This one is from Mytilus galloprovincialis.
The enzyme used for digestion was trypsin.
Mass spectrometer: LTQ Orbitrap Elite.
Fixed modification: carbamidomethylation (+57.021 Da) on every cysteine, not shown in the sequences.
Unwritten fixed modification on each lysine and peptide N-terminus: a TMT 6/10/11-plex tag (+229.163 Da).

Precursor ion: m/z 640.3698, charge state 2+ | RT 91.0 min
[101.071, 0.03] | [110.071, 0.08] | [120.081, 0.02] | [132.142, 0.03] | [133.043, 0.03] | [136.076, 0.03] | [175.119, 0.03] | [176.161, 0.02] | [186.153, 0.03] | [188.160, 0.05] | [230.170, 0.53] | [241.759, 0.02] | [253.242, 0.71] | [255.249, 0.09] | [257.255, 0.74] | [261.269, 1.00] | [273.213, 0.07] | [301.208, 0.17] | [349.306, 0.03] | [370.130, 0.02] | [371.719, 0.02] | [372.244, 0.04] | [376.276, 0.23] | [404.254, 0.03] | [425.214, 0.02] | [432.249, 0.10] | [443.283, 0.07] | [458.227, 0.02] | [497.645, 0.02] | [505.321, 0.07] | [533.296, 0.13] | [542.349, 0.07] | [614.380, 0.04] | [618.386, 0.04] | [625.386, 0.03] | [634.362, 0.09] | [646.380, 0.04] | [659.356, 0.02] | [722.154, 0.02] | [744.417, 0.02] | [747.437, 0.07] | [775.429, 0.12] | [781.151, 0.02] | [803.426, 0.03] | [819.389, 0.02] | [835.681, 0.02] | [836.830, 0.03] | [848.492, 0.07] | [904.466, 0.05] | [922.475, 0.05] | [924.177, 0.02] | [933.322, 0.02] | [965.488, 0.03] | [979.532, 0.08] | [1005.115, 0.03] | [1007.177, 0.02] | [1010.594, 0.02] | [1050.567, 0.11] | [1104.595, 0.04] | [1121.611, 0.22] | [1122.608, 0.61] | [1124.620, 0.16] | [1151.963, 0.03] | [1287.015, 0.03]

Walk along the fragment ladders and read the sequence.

Neutral mass 1278.725 Da (precursor m/z 640.3698, 2+).

y ions, from the C-terminus, starting at water plus a proton (19.018):
y1 376.276: +357.258 = K(+229.16)
y2 505.321: +129.045 = E
y3 634.362: +129.041 = E
y5 848.492: +214.130 = a gap, perhaps L/I + T
y6 979.532: +131.040 = M
Last y ion to MH+: 300.20 = A with the terminal +229.16

Start at 1.007 (a proton) and follow the b series from the N-terminus:
b1 301.208: +300.201 = A with the terminal +229.16
b2 432.249: +131.041 = M
b3 533.296: +101.047 = T
b4 646.380: +113.084 = L/I
b5 775.429: +129.049 = E
b6 904.466: +129.037 = E
How far from the last b ion to MH+ minus water? 357.26 = K(+229.16)

Assigned peptide AMTLEEK, theoretical mass 1278.726 Da. The mass differences alone cannot distinguish L from I.

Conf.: very high
Ions assigned: 230.170 intact tag | 273.213 a1 | 301.208 b1 | 376.276 y1 | 404.254 a2 | 432.249 b2 | 505.321 y2 | 533.296 b3 | 618.386 a4 | 634.362 y3 | 646.380 b4 | 775.429 b5 | 848.492 y5 | 904.466 b6 | 979.532 y6